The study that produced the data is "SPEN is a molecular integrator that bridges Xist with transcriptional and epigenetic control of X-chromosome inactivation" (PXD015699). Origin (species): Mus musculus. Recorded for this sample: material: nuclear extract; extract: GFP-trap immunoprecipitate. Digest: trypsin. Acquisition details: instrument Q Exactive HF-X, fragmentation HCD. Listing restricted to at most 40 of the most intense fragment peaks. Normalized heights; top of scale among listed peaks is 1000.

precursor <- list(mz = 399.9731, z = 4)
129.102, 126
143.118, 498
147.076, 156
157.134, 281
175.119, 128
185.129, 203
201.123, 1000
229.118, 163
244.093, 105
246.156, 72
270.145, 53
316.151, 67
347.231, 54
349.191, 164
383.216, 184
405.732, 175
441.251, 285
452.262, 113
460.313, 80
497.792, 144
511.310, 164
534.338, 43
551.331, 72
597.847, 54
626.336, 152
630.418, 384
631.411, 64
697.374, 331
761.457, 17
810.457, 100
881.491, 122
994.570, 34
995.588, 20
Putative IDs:
1) DISSSLIALADKHAR (confidence 0.99)
Formula: C68H117N21O23
Share of listed intensity explained: 68%
Bonds covered: 12 of 14
Protein's organism: Mus musculus
Observed mass: 1595.863 Da
Residues the ladder does not order: D1-I2, S5-L6
Fragment annotation:
* 157.134 = int IA-CO
* 175.119 = y1
* 185.129 = int IA
* 201.123 = a2
* 229.118 = b2
* 246.156 = y2
* 316.151 = b3
* 349.191 = y6 2+
* 383.216 = y3
* 405.732 = y7 2+
* 441.251 = y8 2+
* 497.792 = y9 2+
* 511.310 = y4
* 597.847 = y11 2+
* 626.336 = y5
* 697.374 = y6
* 810.457 = y7
* 881.491 = y8
* 994.570 = y9